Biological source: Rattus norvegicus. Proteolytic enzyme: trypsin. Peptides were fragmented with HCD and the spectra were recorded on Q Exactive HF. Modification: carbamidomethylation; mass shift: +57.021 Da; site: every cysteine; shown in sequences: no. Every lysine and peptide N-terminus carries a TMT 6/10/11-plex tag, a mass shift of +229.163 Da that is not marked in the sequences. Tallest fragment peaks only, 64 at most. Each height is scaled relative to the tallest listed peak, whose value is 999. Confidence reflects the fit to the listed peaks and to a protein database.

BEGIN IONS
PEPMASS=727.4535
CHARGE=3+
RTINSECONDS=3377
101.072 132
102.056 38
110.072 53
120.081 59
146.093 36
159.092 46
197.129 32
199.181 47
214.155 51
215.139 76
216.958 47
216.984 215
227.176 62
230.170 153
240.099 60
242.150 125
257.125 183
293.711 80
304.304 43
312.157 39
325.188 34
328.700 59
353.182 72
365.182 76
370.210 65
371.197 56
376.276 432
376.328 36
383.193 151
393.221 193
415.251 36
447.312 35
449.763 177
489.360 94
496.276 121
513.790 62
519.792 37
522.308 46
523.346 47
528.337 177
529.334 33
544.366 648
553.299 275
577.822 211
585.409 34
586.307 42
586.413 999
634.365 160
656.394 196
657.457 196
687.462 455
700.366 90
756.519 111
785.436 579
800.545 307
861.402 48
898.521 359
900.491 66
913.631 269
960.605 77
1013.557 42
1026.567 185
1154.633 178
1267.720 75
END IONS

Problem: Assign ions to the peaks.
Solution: 376.276 = y1 +K, 489.360 = y2 +I, 586.413 = y3 +P, 293.711 = y3^2, 687.462 = y4 +T, 800.545 = y5 +I, 913.631 = y6 +I, 415.251 = b2 +NA, 528.337 = b3 +L, 656.394 = b4 +Q, 785.436 = b5 +E, 898.521 = b6 +L, 1154.633 = b8 +QQ, 1267.720 = b9 +I, 197.129 = IT-H2O internal, 199.181 = II-CO internal, 214.155 = LQ-CO internal, 215.139 = IT internal, 227.176 = II internal, 242.150 = LQ internal, 257.125 = QQ internal, 370.210 = LQQ internal, 101.072 = Q immonium, 102.056 = E immonium, 230.170 = tag ion

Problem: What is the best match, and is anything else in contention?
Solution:
1. NALQELQQIIITPIK, 99%

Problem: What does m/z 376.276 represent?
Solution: That peak, m/z 376.276, is y1: the last residue (K), charge 1+.